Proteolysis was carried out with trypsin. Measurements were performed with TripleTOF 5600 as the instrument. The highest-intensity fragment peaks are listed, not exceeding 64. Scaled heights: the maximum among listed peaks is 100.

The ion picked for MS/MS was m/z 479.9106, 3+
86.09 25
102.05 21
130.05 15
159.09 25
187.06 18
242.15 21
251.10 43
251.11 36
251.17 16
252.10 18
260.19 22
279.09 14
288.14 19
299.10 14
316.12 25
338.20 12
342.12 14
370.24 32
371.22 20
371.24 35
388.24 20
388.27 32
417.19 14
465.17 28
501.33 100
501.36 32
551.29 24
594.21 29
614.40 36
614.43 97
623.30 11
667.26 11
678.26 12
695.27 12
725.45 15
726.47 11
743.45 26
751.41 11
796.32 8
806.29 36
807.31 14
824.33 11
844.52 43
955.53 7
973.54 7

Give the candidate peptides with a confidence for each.
DYWETELLQLK
Est. probability: 99%

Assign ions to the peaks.
y2 at 260.19; y4 at 501.33; y4++ at 251.17; y5 at 614.43; y6 at 743.45; y7 at 844.52; y8 at 973.54; b2 at 279.09; b3 at 465.17; b4 at 594.21; b5 at 695.27; y3-H2O at 370.24; y6-H2O at 725.45; y8-H2O at 955.53; b6-H2O at 806.29; a2 at 251.11; imm L/I at 86.09; imm W at 159.09

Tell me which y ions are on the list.
y2, y4, y5, y6, y7 and y8.

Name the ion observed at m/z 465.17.
The identity of the m/z 465.17 peak is b3: the first 3 residues (DYW), charge 1+.

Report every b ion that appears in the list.
b2, b3, b4 and b5.